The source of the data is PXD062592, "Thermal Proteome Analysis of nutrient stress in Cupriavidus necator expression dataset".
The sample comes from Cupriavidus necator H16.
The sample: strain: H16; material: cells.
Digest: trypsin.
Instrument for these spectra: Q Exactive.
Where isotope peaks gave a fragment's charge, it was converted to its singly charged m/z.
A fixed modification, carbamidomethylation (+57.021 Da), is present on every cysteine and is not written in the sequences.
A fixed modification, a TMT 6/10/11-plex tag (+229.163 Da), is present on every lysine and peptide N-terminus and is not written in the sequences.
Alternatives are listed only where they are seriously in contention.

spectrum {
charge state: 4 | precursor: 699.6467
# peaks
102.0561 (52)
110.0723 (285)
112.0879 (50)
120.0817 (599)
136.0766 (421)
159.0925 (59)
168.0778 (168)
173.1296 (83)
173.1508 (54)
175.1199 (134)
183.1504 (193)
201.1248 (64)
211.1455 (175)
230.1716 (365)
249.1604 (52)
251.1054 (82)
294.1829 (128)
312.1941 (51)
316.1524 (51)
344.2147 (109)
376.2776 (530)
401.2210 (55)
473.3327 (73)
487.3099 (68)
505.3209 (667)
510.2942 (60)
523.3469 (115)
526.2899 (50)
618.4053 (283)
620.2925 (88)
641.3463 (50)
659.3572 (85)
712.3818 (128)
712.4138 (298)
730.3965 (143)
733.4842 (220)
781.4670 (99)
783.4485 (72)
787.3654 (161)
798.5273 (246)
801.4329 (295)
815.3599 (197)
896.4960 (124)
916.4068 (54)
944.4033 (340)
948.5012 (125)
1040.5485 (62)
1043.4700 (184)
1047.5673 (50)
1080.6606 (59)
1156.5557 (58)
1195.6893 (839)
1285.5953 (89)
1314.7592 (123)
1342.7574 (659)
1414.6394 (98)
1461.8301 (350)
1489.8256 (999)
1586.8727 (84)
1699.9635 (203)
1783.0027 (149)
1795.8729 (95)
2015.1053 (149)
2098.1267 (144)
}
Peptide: NPKPGQDFFPLTVDYIEK
Posterior probability: 99%
Modified residues: only the fixed ones | Formula: C123[13C]12H206N25[15N]3O35 | Intensity explained: 65% | Protein: Polyribonucleotide nucleotidyltransferase (pnp, Q0KCT4) | Position in protein: 51-68 | Protein's organism: Cupriavidus necator | Order not fixed by the main ion series: P2-K3, P4-Q6, T12-V13
Peaks accounted for: y1 (376.2776), y2 (505.3209), y3 (618.4053), y4 (781.4670), y5 (896.4960), b1 (344.2147), b3 (798.5273), b6 (1080.6606), b7 (1195.6893), b8 (1342.7574), b9 (1489.8256), b10 (1586.8727), b11 (1699.9635), b14 (2015.1053), y2-H2O (487.3099), b12-H2O (1783.0027), a8 (1314.7592), a9 (1461.8301), int. TV-CO (173.1296), int. PL-CO (183.1504), int. TV (201.1248), int. PL (211.1455), int. PLT-H2O (294.1829), int. PLT (312.1941), int. TVD (316.1524), int. PLTVD (526.2899), immonium E (102.0561), immonium F (120.0817), immonium Y (136.0766), intact tag (230.1716)